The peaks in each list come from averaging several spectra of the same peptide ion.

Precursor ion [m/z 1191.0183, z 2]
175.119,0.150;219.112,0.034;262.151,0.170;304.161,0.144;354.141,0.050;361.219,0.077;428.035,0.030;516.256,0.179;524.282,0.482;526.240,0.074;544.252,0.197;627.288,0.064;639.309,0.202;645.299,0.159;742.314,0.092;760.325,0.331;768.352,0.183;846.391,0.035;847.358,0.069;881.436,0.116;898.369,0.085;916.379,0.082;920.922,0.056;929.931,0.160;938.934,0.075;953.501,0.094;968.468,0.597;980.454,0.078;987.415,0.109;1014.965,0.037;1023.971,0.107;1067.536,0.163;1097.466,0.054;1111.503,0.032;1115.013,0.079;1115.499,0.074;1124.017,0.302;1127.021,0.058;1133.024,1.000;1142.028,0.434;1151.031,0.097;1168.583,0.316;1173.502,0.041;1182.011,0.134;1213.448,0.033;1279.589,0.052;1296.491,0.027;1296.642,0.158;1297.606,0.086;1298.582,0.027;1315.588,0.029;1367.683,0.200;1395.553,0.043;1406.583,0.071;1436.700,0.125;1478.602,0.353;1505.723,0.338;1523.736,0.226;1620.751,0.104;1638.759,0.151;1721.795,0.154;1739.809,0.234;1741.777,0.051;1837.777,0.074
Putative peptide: FASTHTDSS[+79.9663]AQTVSLEDYVSR - confident
Chemical formula: C97H150N27O41P; Monoisotopic mass: 2380.0220 Da; Organism: Escherichia coli
Peak assignments: 968.468 y8, 524.282 y4, 1142.028 precursor-98(2+), 760.325 b7, 1168.583 y10, 1739.809 y16-98, 1523.736 y14-98, 639.309 y5, 1367.683 y12, 544.252 b5, 768.352 y6, 516.256 a5, 262.151 y2, 1067.536 y9, 645.299 b6, 1296.642 y11, 1638.759 y15-98, 175.119 y1, 1182.011 precursor-18(2+), 1436.700 y13-98, 881.436 y7, 987.415 b10-98, 742.314 b7-18, 916.379 b9-98, 361.219 y3, 938.934 y17-98(2+), 526.240 b5-18, 1837.777 y16, 847.358 b8, 627.288 b6-18, 354.141 internal HTD, 1395.553 b13-18, 219.112 b2, 1213.448 b11, 1315.588 b13-98, 1296.491 b12-18

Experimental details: Sample species: Escherichia coli. Fragmentation: HCD.